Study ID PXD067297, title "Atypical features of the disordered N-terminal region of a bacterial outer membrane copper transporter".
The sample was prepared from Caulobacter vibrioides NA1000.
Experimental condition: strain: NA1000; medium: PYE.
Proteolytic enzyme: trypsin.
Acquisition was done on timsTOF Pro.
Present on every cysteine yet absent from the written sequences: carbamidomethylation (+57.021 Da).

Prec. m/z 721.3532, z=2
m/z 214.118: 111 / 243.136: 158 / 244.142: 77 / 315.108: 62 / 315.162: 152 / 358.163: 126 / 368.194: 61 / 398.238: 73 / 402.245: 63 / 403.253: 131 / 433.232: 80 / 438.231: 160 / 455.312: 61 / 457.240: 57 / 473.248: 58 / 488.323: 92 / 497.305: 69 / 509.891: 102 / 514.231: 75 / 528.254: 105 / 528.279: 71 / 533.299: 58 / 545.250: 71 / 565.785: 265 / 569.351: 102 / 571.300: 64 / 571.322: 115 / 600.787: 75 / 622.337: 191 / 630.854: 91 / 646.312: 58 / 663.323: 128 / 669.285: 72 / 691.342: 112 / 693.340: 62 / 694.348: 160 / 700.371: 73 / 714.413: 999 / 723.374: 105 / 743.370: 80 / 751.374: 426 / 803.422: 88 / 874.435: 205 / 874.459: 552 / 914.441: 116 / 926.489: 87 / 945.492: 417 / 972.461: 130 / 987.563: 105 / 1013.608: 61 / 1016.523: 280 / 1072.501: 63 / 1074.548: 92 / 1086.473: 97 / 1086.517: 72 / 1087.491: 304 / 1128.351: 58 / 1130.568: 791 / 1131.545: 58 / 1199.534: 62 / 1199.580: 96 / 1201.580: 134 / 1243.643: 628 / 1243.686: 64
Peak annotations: 402.245 -> y4+; 694.348 -> y6+ +YE; 751.374 -> y7+ +G; 914.441 -> y8+ +Y; 1086.473 -> y10+ +DG; 1199.580 -> y11+ +L; 243.136 -> b2+ +LE; 691.342 -> b6+
Top candidate: LELDGYGYEGGLR - 0.90
Intensity explained: 13% | Backbone bonds with an ion: 6 of 12 | Source protein: TonB-dependent receptor (CCNA_00214, A0A0H3C421) | Location: 404-416 | Protein's organism: Caulobacter vibrioides | Measured neutral mass: 1440.692 Da
Looks chimeric with: VVIGGAACPESIIR, 2+, precursor 721.39. Ions: 488.323 -> y4+; 714.413 -> y6+; 1016.523 -> y9+; 1130.568 -> y11+; 1243.643 -> y12+